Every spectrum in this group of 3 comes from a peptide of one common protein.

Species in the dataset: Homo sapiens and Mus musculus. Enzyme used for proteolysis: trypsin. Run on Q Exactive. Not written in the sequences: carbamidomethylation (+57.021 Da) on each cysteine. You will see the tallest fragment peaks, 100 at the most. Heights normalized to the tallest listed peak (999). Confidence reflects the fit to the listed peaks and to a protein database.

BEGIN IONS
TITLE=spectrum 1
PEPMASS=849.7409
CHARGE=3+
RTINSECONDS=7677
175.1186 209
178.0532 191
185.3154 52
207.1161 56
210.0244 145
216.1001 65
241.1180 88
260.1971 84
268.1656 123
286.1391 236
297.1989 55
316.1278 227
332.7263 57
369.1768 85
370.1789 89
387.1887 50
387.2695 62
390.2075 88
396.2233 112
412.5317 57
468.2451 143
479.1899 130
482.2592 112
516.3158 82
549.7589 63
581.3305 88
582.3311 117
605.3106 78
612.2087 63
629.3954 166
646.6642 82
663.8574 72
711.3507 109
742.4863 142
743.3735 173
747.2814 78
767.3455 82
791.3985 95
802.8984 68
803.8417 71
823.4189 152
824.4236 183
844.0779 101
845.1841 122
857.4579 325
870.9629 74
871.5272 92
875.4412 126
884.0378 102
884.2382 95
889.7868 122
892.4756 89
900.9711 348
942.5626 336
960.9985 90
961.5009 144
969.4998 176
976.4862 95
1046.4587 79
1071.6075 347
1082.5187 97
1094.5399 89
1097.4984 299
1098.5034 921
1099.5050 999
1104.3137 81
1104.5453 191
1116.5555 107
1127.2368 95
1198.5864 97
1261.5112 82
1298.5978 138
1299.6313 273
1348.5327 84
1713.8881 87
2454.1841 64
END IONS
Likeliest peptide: WEYMHSPSENSKEAEILEVLR
Estimated confidence: confident
Fragment ions:
y1: 175.12
b2: 316.13
y3: 387.27
b3: 479.19
y4: 516.32
y5: 629.40
y6: 742.49
b5: 747.28
precursor-NH3+++: 844.08
y15++: 857.46
y7: 871.53
y16++: 900.97
y8: 942.56
y17-NH3++: 961.00
y17-NH3++ isotope: 961.50
y17++: 969.50
y9: 1071.61
y19++: 1116.56
b10: 1261.51
b11: 1348.53
y15: 1713.89

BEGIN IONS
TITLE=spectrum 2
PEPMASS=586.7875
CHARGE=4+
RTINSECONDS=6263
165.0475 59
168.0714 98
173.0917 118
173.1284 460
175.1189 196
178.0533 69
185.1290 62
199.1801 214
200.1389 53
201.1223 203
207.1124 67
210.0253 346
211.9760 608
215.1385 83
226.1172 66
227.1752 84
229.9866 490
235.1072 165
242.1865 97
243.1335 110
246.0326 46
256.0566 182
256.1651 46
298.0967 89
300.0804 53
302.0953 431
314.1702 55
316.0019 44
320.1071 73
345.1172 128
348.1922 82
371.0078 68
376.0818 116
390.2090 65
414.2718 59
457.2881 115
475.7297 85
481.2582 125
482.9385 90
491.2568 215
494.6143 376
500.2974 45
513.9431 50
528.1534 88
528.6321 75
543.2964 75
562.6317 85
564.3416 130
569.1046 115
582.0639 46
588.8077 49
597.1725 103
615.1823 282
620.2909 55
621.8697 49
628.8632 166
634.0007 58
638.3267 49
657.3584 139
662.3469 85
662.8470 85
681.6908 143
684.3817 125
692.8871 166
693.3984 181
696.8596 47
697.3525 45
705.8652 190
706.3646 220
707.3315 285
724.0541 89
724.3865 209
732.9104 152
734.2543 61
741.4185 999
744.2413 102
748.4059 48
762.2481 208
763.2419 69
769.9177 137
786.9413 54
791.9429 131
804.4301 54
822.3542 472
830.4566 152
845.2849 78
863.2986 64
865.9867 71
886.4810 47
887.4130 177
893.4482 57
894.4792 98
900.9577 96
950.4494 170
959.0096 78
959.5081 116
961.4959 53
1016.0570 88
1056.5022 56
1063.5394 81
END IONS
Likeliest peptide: HCDDSFTPQEKLWQQLRR
Estimated confidence: confident
Fragment ions:
y1: 175.12
b2: 298.10
y11+++: 494.61
y7++: 500.30
b4: 528.15
y8++: 564.34
b5-H2O: 597.17
b5: 615.18
y9++: 628.86
y10-NH3++: 684.38
y10++: 692.89
y11-NH3++: 732.91
a6: 734.25
y11++: 741.42
b6-H2O: 744.24
b6: 762.25
y12++: 791.94
b7-H2O: 845.28
b7: 863.30
Probably co-isolated: TAKLQDFKSFLLKDSETSQR (4+, m/z 586.31): b2 173.09, y3 390.21, b4 414.27, y4 491.26, b6 657.36, y6 707.33, y7 822.35, y8 950.45, y9 1063.54

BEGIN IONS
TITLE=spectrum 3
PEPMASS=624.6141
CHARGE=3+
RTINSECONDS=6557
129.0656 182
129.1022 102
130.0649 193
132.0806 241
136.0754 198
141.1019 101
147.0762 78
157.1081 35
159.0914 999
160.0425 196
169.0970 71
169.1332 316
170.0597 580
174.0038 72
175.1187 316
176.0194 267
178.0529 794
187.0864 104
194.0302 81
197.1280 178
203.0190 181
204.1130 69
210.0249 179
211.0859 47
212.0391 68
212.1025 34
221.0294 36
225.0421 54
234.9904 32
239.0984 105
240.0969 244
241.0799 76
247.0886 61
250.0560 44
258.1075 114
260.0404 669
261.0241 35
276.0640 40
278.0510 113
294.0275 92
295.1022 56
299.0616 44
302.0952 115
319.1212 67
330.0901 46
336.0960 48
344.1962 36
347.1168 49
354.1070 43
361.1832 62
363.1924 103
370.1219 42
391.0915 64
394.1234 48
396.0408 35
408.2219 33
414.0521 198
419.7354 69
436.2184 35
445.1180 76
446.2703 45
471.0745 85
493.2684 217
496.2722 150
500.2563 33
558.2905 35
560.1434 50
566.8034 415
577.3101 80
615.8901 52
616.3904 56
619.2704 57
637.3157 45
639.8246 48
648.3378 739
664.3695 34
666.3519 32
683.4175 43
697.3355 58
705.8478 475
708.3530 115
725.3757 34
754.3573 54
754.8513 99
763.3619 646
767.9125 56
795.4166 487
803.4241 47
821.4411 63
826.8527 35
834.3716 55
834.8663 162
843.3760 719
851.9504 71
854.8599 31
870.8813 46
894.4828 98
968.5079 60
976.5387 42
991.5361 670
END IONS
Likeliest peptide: WCDDYFFIAHRGER
Estimated confidence: confident
Fragment ions:
Imm-Y: 136.08
y1-H2O: 157.11
Imm-W: 159.09
y1: 175.12
a2: 319.12
b2: 347.12
y3: 361.18
y6++: 363.19
int(CDD): 391.09
int(DDY): 394.12
y7++: 419.74
y8++: 493.27
y4-NH3: 500.26
y9-NH3++: 558.29
y9++: 566.80
y5-NH3: 637.32
y10-NH3++: 639.82
y10++: 648.34
y11-NH3++: 697.34
y11++: 705.85
y6-NH3: 708.35
y6: 725.38
y12-H2O++: 754.36
y12-NH3++: 754.85
y12++: 763.36
y7-NH3: 821.44
y13-H2O++: 834.37
y13-NH3++: 834.87
y13++: 843.38
y8-NH3: 968.51

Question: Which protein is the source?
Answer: Oxygen-dependent coproporphyrinogen-III oxidase, mitochondrial (CPOX, P36551, Homo sapiens).

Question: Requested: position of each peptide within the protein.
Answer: WCDDYFFIAHRGER (318-331), HCDDSFTPQEKLWQQLRR (372-389), WEYMHSPSENSKEAEILEVLR (427-447).

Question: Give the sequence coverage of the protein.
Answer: 53 out of 454 residues (12%).